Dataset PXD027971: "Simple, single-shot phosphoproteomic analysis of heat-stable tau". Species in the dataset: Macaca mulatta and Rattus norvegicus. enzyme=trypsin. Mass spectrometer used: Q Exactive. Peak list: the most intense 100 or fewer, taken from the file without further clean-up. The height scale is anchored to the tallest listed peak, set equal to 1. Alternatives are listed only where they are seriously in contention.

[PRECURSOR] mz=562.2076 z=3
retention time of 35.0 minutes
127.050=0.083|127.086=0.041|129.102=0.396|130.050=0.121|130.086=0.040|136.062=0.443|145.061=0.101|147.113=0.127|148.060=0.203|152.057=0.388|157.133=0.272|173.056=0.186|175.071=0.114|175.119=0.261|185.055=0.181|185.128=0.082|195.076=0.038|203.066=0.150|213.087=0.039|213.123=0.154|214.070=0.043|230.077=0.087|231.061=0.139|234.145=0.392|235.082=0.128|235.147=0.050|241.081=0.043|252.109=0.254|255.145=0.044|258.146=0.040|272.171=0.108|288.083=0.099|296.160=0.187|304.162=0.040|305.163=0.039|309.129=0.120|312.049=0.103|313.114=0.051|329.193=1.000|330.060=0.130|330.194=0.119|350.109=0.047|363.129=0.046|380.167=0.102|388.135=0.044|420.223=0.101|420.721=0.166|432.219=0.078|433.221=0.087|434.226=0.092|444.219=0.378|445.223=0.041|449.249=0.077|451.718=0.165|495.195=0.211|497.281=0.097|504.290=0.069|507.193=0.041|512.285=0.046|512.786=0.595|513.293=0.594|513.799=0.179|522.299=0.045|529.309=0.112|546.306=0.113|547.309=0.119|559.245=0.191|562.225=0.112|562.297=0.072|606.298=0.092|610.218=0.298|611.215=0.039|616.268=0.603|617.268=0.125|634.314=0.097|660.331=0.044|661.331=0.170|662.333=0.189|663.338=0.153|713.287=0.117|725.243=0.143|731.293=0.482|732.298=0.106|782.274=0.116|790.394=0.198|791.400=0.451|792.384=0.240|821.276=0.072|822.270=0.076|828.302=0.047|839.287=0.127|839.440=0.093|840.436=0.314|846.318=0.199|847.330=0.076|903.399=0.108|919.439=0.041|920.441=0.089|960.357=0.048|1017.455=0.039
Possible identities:
#1 NHGADDDGGDDGDDGPR 99%
PTMs: none
Calculated monoisotopic mass: 1683.5993 Da
Share of listed intensity explained: 37%
Bonds covered: 15 of 16
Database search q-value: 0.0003
Residues the ladder does not order: N1-H2
Fragment annotation:
y1: 175.119
int(DGG): 230.077
b2-17: 235.082
b2: 252.109
y2-17: 255.145
y2: 272.171
int(DDG): 288.083
b3: 309.129
y3: 329.193
y3 M+1: 330.194
b7^2: 363.129
b4: 380.167
y4: 444.219
y4 M+1: 445.223
b5: 495.195
y5: 559.245
b6: 610.218
y6: 616.268
y6 M+1: 617.268
y7-18: 713.287
b7: 725.243
y7: 731.293
y7 M+1: 732.298
b8: 782.274
b9-18: 821.276
b9-17: 822.270
y8-18: 828.302
b9: 839.287
y8: 846.318
y10: 960.357